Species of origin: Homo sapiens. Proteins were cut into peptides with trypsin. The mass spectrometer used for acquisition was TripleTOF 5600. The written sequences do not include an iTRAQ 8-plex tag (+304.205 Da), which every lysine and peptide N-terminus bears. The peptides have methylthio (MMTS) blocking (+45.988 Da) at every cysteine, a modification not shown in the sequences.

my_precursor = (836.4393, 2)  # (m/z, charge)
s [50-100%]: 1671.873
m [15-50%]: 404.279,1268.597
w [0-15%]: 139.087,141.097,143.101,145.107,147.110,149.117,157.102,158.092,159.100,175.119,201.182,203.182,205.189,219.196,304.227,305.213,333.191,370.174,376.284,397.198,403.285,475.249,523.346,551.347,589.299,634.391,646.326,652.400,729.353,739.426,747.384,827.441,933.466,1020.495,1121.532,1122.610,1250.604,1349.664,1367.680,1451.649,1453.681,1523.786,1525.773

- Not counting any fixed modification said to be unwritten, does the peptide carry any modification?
  None.

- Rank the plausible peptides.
  VFTSWTGGGAAASR
Confidence in the match: 99%
Also possible: none in contention

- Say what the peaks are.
  158.092 y1-NH3; 175.119 y1; 305.213 whole tag; 333.191 y3; 376.284 a1; 404.279 b1; 523.346 a2; 551.347 b2; 589.299 y7; 634.391 b3-H2O; 646.326 y8; 652.400 b3; 729.353 y9-H2O; 739.426 b4; 747.384 y9; 827.441 precursor-H2O^2; 933.466 y10; 1020.495 y11; 1121.532 y12; 1122.610 b8-H2O; 1250.604 y13-H2O; 1268.597 y13; 1671.873 precursor

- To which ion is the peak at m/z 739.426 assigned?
  The peak at m/z 739.426 belongs to b4, i.e. the first 4 residues (VFTS), charge 1+.

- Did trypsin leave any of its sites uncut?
  Count: 0.